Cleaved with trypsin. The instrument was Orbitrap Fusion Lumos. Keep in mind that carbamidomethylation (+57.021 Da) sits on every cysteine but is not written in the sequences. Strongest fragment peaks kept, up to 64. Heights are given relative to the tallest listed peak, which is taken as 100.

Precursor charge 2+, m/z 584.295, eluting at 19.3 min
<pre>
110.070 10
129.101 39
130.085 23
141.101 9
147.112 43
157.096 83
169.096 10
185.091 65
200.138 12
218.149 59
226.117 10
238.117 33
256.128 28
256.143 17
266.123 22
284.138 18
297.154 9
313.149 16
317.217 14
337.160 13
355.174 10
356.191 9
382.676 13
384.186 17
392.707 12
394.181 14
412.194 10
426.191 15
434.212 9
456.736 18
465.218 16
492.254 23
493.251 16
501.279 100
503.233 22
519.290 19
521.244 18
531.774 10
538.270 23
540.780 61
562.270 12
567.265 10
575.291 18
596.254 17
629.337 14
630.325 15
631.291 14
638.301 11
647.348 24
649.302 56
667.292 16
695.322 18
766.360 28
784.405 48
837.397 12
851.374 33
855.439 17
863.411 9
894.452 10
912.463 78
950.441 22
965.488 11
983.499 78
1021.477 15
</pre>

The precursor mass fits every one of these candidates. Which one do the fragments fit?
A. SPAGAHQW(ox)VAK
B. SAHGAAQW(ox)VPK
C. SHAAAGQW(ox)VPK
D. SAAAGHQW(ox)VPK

The answer is A. Ion types: b and y; matched: 23 for A, 3 for B, 3 for C and 3 for D.

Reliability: high
What each peak is: 147.112 = y1, 218.149 = y2, 317.217 = y3, 519.290 = y4, 647.348 = y5, 784.405 = y6, 392.707 = y6²⁺, 855.439 = y7, 912.463 = y8, 456.736 = y8²⁺, 983.499 = y9, 492.254 = y9²⁺, 540.780 = y10²⁺, 185.091 = b2, 256.128 = b3, 313.149 = b4, 384.186 = b5, 521.244 = b6, 649.302 = b7, 851.374 = b8, 426.191 = b8²⁺, 950.441 = b9, 1021.477 = b10, 129.101 = y1-H2O, 130.085 = y1-NH3, 200.138 = y2-H2O, 501.279 = y4-H2O, 630.325 = y5-NH3, 238.117 = b3-H2O, 503.233 = b6-H2O, 631.291 = b7-H2O, 157.096 = a2, 356.191 = a5, 493.251 = a6, 575.291 = p-H2O²⁺, 141.101 = int(PA-CO), 169.096 = int(PA), 226.117 = int(PAG), 266.123 = int(HQ), 297.154 = int(PAGA), 337.160 = int(AHQ), 394.181 = int(GAHQ), 434.212 = int(PAGAH), 562.270 = int(PAGAHQ), 567.265 = int(HQW(ox)V), 110.070 = immonium H